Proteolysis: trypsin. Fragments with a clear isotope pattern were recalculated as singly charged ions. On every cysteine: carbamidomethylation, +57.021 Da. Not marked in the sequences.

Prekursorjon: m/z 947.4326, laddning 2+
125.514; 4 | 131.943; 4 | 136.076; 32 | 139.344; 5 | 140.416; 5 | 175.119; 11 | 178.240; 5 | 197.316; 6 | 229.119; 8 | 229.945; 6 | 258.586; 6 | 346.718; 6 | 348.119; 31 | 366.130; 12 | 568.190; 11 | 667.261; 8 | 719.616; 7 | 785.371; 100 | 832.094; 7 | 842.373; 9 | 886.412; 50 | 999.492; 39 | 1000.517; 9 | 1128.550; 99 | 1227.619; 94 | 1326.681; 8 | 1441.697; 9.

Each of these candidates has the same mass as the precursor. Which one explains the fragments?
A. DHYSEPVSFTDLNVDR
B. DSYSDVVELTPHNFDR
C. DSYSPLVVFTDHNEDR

B, peptide DSYSDVVELTPHNFDR.

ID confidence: 99%
Explained peaks:
m/z 175.119: y1
m/z 785.371: y6
m/z 886.412: y7
m/z 999.492: y8
m/z 1128.550: y9
m/z 1227.619: y10
m/z 1326.681: y11
m/z 1441.697: y12
m/z 366.130: b3
m/z 568.190: b5
m/z 667.261: b6
m/z 348.119: b3-H2O
m/z 229.119: int(VE)
m/z 136.076: Imm-Y